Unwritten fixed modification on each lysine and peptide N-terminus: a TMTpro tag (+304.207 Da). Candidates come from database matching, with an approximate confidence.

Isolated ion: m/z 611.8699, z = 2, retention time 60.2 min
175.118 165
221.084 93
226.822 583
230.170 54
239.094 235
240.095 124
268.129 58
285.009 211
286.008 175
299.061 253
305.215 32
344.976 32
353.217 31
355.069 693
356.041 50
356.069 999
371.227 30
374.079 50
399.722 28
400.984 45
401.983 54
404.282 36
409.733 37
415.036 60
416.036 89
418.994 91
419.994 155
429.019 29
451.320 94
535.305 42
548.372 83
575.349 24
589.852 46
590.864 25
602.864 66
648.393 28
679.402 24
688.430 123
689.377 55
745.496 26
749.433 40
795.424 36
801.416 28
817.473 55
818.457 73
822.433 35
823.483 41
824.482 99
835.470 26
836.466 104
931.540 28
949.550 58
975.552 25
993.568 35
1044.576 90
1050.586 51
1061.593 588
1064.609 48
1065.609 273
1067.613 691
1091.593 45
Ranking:
- TELTSIVR (90%)
PTMs: only the fixed ones
Formula: C47[13C]7H96N12[15N]2O17
Monoisotopic mass: 1221.7253 Da
Precursor mass error: -0.1 ppm
Bond coverage: 7 of 7
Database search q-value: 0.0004
Species: Bdellovibrio bacteriovorus
Fragment annotation: y1 175.12, cleaved tag 305.22, b2 535.31, y5 575.35, precursor-H2O++ 602.86, b3 648.39, y6 688.43, b4 749.43, y7 817.47, b5-H2O 818.46, b5 836.47, b6-H2O 931.54, b6 949.55

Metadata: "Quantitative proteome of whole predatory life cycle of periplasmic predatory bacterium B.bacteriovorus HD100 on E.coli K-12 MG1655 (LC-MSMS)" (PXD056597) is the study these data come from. The sample is from Bdellovibrio bacteriovorus HD100. Sample details: strain: HD100 and K-12 MG1655; material: cell pellet; genotype: wild type; medium: Ca/HEPES buffer. Proteolytic enzyme: trypsin. The data come from Orbitrap Fusion Lumos.